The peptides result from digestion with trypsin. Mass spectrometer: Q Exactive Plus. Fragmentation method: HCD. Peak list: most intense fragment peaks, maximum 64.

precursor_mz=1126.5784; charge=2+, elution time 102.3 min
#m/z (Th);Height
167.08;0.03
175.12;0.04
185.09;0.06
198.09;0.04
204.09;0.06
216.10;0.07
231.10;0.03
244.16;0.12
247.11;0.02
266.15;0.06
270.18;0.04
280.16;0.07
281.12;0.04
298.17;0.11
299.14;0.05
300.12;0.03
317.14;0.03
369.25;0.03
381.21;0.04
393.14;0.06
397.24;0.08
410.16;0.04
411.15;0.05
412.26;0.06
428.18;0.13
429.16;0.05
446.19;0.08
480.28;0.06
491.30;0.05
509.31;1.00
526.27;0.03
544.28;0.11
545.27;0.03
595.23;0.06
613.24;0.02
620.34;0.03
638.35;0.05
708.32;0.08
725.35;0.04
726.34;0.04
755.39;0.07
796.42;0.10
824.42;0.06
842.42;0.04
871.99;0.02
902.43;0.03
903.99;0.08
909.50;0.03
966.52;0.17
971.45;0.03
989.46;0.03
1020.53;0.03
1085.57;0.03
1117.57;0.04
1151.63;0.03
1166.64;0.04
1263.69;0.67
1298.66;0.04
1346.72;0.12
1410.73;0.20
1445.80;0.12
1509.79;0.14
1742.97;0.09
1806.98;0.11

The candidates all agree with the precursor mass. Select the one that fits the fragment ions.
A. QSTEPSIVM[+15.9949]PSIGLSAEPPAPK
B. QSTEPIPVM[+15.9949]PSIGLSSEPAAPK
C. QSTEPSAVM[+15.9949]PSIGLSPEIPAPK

(A)
How many b and y ions does each candidate match? 19 for A, 6 for B and 7 for C.

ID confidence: 0.99
Identified fragments:
167.08	int(PS-H2O)
185.09	int(PS)
198.09	b2-H2O
216.10	b2
231.10	int(TE)
244.16	y2
247.11	int(VM[+15.9949])
266.15	int(PPA)
298.17	y3-NH3
299.14	b3-H2O
300.12	b3-NH3
317.14	b3
397.24	int(PSIV)
412.26	y4
428.18	b4-H2O
429.16	b4-NH3
446.19	b4
509.31	y5
544.28	int(PSIVM[+15.9949])
613.24	b6-NH3
620.34	y6-H2O
638.35	y6
725.35	b7-H2O
726.34	b7-NH3
755.39	y15^2+
796.42	y8
824.42	b8-H2O
842.42	b8
871.99	y18-CH4SO^2+
903.99	y18^2+
909.50	y9
966.52	y10
971.45	b9-H2O
989.46	b9
1117.57	p-H2O^2+
1166.64	y12
1263.69	y13
1346.72	y14-CH4SO
1410.73	y14
1445.80	y15-CH4SO
1509.79	y15
1742.97	y18-CH4SO
1806.98	y18